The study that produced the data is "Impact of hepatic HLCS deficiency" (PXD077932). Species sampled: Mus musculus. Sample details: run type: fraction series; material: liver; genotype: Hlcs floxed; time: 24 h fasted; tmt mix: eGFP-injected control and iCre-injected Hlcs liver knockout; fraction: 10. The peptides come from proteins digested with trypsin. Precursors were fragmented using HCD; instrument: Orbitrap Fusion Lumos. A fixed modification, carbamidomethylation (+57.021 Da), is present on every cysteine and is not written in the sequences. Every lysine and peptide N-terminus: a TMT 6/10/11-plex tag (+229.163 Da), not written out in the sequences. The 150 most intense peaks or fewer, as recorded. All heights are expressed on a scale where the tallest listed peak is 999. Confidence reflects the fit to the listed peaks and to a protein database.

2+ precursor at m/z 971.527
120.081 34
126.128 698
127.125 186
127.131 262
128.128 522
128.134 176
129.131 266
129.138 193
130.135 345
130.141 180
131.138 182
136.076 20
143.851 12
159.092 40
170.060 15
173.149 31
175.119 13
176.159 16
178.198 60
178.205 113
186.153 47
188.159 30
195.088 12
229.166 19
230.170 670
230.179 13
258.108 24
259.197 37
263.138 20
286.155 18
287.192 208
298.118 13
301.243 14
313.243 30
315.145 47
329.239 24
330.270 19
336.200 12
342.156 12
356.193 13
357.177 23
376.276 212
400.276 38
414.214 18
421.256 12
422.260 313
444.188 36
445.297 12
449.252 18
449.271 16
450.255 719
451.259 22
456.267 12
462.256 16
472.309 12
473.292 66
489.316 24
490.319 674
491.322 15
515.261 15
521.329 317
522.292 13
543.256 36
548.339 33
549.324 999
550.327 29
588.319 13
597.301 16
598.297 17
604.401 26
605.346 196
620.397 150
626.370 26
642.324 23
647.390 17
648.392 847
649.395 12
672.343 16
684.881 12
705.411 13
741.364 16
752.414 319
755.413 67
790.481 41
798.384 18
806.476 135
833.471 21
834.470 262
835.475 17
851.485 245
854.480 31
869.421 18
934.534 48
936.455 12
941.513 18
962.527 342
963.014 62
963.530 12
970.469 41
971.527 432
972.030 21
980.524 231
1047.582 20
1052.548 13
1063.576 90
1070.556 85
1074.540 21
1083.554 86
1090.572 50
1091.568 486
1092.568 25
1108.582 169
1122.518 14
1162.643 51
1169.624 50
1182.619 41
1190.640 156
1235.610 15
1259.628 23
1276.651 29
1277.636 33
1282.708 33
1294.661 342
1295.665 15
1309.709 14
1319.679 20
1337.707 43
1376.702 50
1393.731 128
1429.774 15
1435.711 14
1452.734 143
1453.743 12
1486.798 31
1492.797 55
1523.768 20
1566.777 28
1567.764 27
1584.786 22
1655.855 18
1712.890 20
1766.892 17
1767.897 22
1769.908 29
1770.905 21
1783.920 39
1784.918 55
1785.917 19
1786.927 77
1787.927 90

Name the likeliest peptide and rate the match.
GYVVWQEVFDNK [99%]

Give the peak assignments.
- 120.081: immonium F
- 126.128: reporter
- 127.125: reporter
- 127.131: reporter
- 128.128: reporter
- 128.134: reporter
- 129.131: reporter
- 129.138: reporter
- 130.135: reporter
- 130.141: reporter
- 131.138: reporter
- 136.076: immonium Y
- 159.092: immonium W
- 230.170: cleaved tag
- 258.108: int(QE)
- 259.197: a1
- 263.138: int(YV)
- 286.155: int(VW)
- 287.192: b1
- 315.145: int(WQ)
- 357.177: int(QEV)
- 376.276: y1
- 414.214: int(VWQ)
- 422.260: a2
- 444.188: int(WQE)
- 450.255: b2
- 451.259: b2 iso1
- 472.309: y2-H2O
- 473.292: y2-NH3
- 490.319: y2
- 491.322: y2 iso1
- 521.329: a3
- 543.256: int(VWQE)
- 549.324: b3
- 550.327: b3 iso1
- 588.319: y3-NH3
- 605.346: y3
- 620.397: a4
- 648.392: b4
- 649.395: b4 iso1
- 752.414: y4
- 806.476: a5
- 833.471: y5-H2O
- 834.470: b5
- 835.475: b5 iso1
- 851.485: y5
- 934.534: a6
- 962.527: b6
- 963.014: p-NH3^2+
- 963.530: b6 iso1
- 971.527: p^2+
- 972.030: p^2+ iso1
- 980.524: y6
- 1063.576: a7
- 1074.540: b7-NH3
- 1090.572: y7-H2O
- 1091.568: b7
- 1092.568: b7 iso1
- 1108.582: y7
- 1162.643: a8
- 1190.640: b8
- 1276.651: y8-H2O
- 1277.636: y8-NH3
- 1294.661: y8
- 1295.665: y8 iso1
- 1309.709: a9
- 1337.707: b9
- 1376.702: y9-NH3
- 1393.731: y9
- 1435.711: b10-NH3
- 1452.734: b10
- 1453.743: b10 iso1
- 1492.797: y10
- 1566.777: b11
- 1655.855: y11

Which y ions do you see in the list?
y1, y2, y3, y4, y5, y6, y7, y8, y9, y10 and y11.

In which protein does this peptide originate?
Beta-hexosaminidase subunit alpha (Hexa, P29416), residues 368 to 379.